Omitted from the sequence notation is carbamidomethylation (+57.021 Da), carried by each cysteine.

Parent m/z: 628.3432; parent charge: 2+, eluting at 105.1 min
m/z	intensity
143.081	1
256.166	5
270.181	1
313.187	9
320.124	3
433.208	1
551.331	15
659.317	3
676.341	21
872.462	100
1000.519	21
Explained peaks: 676.341 [y6], 872.462 [y8], 1000.519 [y10], 143.081 [b1], 256.166 [b2], 313.187 [b3], 659.317 [y6-17]
Potential peptides: {"[Carbamyl]-VLGAPVPAFEGR": "40%"}
Observed mass: 1254.672 Da

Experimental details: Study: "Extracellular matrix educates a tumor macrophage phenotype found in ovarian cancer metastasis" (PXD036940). Origin (species): Homo sapiens. The sample: clinical group: ovarian cancer metastasis; extract: ECM enrichment, urea solubilization, trypsin digest. Cleavage enzyme: trypsin. Source instrument: Q Exactive.